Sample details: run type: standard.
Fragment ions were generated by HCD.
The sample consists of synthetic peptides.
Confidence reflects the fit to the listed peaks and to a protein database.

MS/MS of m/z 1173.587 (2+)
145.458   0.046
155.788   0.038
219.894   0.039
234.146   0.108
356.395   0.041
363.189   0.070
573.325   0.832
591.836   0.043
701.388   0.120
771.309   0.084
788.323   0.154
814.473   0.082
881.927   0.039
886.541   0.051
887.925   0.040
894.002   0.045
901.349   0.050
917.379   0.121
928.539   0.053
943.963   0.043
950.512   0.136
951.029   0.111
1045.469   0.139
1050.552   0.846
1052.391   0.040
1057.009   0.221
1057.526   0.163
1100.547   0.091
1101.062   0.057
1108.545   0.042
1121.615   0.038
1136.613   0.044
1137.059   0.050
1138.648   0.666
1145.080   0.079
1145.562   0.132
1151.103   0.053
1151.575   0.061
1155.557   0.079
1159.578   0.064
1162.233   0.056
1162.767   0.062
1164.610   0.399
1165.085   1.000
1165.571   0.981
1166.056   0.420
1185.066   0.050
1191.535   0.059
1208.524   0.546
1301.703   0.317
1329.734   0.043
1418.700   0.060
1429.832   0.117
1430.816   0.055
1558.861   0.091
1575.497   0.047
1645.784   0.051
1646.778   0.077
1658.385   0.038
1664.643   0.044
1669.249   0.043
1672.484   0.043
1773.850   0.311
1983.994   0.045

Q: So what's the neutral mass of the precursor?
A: 2345.159 Da. Working: subtract the proton mass 1.00728 from the m/z, then multiply by 2.

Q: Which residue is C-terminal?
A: Lysine [K].

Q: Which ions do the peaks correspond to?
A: 234.146 y_2 +SK | 363.189 y_3 +E | 573.325 y_5 +PL | 701.388 y_6 +Q | 814.473 y_7 +L | 1138.648 y_10 +PLN | 1301.703 y_11 +Y | 1429.832 y_12 +K | 1558.861 y_13 +E | 950.512 y_16 2+ +NNI | 1050.552 y_18 2+ +AE | 788.323 b_7 | 917.379 b_8 +E | 1045.469 b_9 +K | 1208.524 b_10 +Y | 1645.784 b_14 | 1773.850 b_15 +Q | 1983.994 b_17 +PL | 1057.009 b_18 2+ +E | 1100.547 b_19 2+ +S | 1121.615 y_10-NH3 | 771.309 b_7-NH3 | 1165.085 prec-NH3 2+ | 1646.778 b_14 13C

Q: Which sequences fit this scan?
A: MDAENNIEKYPLNLQPLESK
Confidence: 99%

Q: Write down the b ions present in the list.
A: b7, b8, b9, b10, b14, b15, b17, b18 and b19.

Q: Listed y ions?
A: y2, y3, y5, y6, y7, y10, y11, y12, y13, y16 and y18.

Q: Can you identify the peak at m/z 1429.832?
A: Identity of m/z 1429.832: y_12 - the last 12 residues (KYPLNLQPLESK), charge 1+.

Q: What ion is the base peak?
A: That's prec-NH3 2+ at m/z 1165.085, in other words the whole peptide after loss of ammonia.